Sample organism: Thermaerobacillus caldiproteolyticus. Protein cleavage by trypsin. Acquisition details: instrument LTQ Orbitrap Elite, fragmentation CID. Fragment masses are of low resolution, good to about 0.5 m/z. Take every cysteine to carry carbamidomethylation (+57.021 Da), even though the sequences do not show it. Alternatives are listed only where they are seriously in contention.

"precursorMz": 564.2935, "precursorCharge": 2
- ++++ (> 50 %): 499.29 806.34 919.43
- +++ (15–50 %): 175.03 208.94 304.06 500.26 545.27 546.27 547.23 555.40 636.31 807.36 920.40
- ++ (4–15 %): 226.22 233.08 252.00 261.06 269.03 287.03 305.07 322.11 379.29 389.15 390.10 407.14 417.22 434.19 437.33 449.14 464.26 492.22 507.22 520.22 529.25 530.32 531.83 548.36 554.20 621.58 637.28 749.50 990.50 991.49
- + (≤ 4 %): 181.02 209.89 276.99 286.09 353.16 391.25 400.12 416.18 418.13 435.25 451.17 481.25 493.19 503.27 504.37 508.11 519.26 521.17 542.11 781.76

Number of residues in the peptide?
It has 11 residues.

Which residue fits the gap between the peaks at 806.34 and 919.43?
The distance between the peaks is 113.09, which fits the residue mass of leucine or isoleucine (L/I), 113.08.

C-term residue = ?
Arginine, i.e. R.

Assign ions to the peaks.
y1 +R = 175.03 | y5 = 507.22 | y6 +E = 636.31 | y8 +GI = 806.34 | y9 +I = 919.43 | y10 +A = 990.50 | b2 +HA = 208.94 | b3 +I = 322.11 | b4 +G = 379.29 | b5 +I = 492.22 | b3-H2O = 304.06 | a2 = 181.02 | a5 = 464.26 | parent-H2O²⁺ = 555.40 | b5 isotope = 493.19 | y5 isotope = 508.11 | y6 isotope = 637.28 | y8 isotope = 807.36 | y9 isotope = 920.40 | y10 isotope = 991.49

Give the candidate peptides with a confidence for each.
HAIGIESTSGR
Assignment confidence: high

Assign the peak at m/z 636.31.
m/z 636.31 is labelled y6, which refers to the last 6 residues (ESTSGR), charge 1+.